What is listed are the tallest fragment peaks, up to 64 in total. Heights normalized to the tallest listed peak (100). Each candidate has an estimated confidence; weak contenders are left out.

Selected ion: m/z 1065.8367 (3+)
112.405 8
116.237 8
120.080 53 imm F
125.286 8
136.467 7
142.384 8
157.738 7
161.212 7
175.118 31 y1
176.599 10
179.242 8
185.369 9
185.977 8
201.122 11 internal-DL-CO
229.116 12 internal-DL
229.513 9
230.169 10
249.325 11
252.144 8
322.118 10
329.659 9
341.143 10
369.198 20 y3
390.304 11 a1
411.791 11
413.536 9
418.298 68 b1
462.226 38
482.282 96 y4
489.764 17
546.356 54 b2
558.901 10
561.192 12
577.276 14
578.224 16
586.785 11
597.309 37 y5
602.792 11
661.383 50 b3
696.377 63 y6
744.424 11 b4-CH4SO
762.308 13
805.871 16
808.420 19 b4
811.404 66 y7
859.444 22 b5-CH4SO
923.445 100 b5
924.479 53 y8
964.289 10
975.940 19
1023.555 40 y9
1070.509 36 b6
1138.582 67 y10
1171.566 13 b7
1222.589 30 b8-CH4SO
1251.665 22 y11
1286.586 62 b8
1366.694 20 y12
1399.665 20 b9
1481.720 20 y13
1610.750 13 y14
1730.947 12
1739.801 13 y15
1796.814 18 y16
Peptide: [+304.2071]-IQDM[+15.9949]DFTDLGEEDDIDVLDVDLGHR
Estimated probability: 0.99
Mods: a TMTpro tag on the N-terminus and oxidation on M4; Molecular formula: C129[13C]7H212N32[15N]2O52S; Monoisotopic mass: 3194.4886 Da; Mass error: -0.1 ppm; Intensity explained: 76%; Bond coverage: 23 of 24; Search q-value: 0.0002; From protein: FH1/FH2 domain-containing protein 3 (Fhod3, Q76LL6); Location: 958-982; Organism: Mus musculus; Observed mass: 3194.488 Da

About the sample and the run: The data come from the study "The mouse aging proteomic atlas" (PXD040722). Organism of origin: Mus musculus. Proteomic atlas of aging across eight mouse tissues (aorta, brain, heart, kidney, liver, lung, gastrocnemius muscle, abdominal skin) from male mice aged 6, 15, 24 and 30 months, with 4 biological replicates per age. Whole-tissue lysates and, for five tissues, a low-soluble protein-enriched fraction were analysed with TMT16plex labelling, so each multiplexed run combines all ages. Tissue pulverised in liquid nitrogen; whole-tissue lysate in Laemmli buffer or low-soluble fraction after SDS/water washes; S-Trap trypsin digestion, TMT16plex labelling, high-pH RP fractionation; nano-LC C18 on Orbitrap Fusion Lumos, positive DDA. Sample conditions: strain: C57BL/6J; genotype: wild type; mixed in run: ages 6, 15, 24 and 30 months. The protease here was trypsin. Tandem mass spectra were obtained on Orbitrap Fusion Lumos.